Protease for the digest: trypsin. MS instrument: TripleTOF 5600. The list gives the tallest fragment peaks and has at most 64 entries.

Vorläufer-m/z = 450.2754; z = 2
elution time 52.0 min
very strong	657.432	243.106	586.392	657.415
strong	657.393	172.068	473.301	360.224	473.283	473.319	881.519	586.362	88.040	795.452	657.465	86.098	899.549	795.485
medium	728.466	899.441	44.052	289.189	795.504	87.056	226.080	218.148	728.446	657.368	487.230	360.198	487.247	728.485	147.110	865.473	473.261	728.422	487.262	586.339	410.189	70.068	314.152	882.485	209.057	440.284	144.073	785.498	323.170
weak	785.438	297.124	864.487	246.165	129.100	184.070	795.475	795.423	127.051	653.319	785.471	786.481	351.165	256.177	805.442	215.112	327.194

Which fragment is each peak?
immonium L/I 86.098
a1 87.056
y1-H2O 129.100
a2 144.073
y1 147.110
b2 172.068
a3 215.112
y2 218.148
b3-NH3 226.080
b3 243.106
y3 289.189
b4-NH3 297.124
b4 314.152
y4 360.224
b5-NH3 410.189
y5 473.301
y6 586.392
y7 657.432
y8 728.466
y9 785.498

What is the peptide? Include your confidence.
NGAALIAAAK
ID confidence: 99%